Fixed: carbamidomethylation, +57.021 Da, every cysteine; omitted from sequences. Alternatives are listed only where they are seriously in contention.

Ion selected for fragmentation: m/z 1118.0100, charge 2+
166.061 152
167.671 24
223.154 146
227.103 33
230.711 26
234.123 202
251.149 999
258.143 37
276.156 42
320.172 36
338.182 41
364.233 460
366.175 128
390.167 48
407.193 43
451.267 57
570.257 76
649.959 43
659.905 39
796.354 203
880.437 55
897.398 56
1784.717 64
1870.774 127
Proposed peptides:
1. LHISPSNMTNQNTPEYMEK at M+1 (0.30)
2. LHISPSNMTNQN[Deamidated]TPEYMEK (0.25)
3. LHISPSNMTNQ[Deamidated]NTPEYMEK (0.15)
4. LHISPSNMTN[Deamidated]QNTPEYMEK (0.15)
Source protein: Histone deacetylase 2 (HDAC2, Q92769)
Protein positions: 344-362
Protein's organism: Homo sapiens
Neutral mass: 2234.005 Da (M+1 peak)
Labelled peaks under the best match:
166.061 152 unknown
167.671 24 unknown
223.154 146 a2
227.103 33 internal-PE
230.711 26 unknown
234.123 202 unknown
251.149 999 b2
258.143 37 y2-H2O
276.156 42 y2
320.172 36 internal-HIS-H2O
338.182 41 internal-HIS
364.233 460 b3
366.175 128 unknown
390.167 48 y3-NH3
407.193 43 y3
451.267 57 b4
570.257 76 y4
649.959 43 unknown
659.905 39 unknown
796.354 203 y6
880.437 55 b8
897.398 56 y7
1784.717 64 unknown
1870.774 127 y16

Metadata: The sample comes from Homo sapiens. The sample: material: cultured cells; fraction: HILIC fraction 13. Protease used: trypsin. For these spectra the fragmentation method was HCD.